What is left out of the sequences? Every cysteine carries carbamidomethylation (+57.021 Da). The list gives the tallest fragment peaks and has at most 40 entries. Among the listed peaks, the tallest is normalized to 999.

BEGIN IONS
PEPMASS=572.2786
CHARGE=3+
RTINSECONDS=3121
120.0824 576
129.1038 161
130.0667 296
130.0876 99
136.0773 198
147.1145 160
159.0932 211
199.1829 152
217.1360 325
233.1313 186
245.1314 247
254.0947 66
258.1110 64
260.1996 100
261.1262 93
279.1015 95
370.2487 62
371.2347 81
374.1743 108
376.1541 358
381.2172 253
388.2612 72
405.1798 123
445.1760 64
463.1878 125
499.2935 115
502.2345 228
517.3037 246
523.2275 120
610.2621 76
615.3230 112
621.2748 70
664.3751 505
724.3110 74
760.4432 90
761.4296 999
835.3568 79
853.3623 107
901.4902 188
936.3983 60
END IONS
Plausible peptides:
1) FPYDSWGTPFQ[Deamidated]QLK - 98%
PTMs: deamidation on Q11
Formula: C83H111N17O23
Monoisotopic mass: 1713.8039 Da
Intensity explained: 89%
Organism: Homo sapiens
Measured neutral mass: 1713.814 Da
Fragment matches: 120.0824: immonium F, 129.1038: y1-18, 130.0876: y1-17, 136.0773: immonium Y, 147.1145: y1, 159.0932: immonium W, 217.1360: a2, 233.1313: int(PY-28), 245.1314: b2, 258.1110: int(Q[Deamidated]Q), 260.1996: y2, 261.1262: int(PY), 279.1015: int(YD), 370.2487: y3-18, 371.2347: y3-17, 374.1743: int(PFQ[Deamidated]), 376.1541: int(PYD), 381.2172: y6^2, 388.2612: y3, 405.1798: int(FQ[Deamidated]Q), 463.1878: int(PYDS), 499.2935: y4-18, 502.2345: int(PFQ[Deamidated]Q), 517.3037: y4, 523.2275: b4, 610.2621: b5, 615.3230: int(PFQ[Deamidated]QL), 664.3751: y5, 761.4296: y6, 835.3568: b7-18, 853.3623: b7, 901.4902: y8-18, 936.3983: b8-18

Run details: Sample from Homo sapiens. enzyme=trypsin. The method of fragmentation was HCD.